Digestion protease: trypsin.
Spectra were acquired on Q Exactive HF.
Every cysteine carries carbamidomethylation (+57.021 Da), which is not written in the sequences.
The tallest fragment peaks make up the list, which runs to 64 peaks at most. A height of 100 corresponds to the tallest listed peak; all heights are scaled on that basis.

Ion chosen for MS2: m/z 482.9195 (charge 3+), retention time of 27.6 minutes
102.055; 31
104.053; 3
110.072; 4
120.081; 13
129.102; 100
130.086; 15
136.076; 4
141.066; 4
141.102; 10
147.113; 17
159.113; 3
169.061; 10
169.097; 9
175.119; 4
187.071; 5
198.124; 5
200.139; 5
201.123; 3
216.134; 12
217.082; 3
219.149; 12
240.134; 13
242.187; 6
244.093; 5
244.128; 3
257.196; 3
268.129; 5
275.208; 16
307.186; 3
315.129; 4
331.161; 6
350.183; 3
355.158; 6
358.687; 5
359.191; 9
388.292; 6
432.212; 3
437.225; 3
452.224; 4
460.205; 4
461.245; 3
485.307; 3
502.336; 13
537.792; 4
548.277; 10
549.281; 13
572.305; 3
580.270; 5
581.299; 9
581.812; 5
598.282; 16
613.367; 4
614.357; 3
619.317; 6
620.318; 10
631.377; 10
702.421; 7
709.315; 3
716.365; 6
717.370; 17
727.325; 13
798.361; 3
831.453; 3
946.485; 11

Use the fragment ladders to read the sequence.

The precursor ion (m/z 482.9195, charge 3+) has a neutral mass of 1445.737 Da.

Series: y; read from: C-terminus; start: water plus a proton (19.018):
y1 147.113: +128.095 = K
y2 275.208: +128.095 = K
y3 388.292: +113.084 = L/I
y4 502.336: +114.044 = N
y5 631.377: +129.041 = E
y6 702.421: +71.044 = A
y7 831.453: +129.032 = E
y8 946.485: +115.032 = D
Subtract the last y ion from the whole peptide (MH+): 500.26 = a stretch of undetermined residues

Putting the steps together: [500.26]DEAENLKK. This is not a full sequence. Read L as L or I.

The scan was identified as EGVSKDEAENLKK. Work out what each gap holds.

500.26 Da is EGVSK, whose residues add up to 500.259.
The peptide's calculated mass is 1445.736 Da.

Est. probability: 99%
Fragment matches: y(1)-H2O at 129.102 | a(1) at 102.055 | y(1) at 147.113 | y(2) at 275.208 | b(6)-H2O at 598.282 | y(1)-NH3 at 130.086 | b(7)-H2O at 727.325 | y(4) at 502.336 | y(8) at 946.485 | y(5) at 631.377 | b(2)-H2O at 169.061 | y(6) at 702.421 | internal SKD at 331.161 | b(4)-H2O at 355.158 | y(3) at 388.292 | b(3)-H2O at 268.129 | b(2) at 187.071 | internal SKDE at 460.205 | y(9) 2+ at 537.792 | y(5)-H2O at 613.367 | internal AEN at 315.129 | b(8)-H2O at 798.361 | y(5)-H2O 2+ at 307.186 | y(5)-NH3 at 614.357 | internal GVS at 244.128 | y(4)-NH3 at 485.307 | y(10)-H2O 2+ at 572.305 | y(7) at 831.453 | y(2)-H2O at 257.196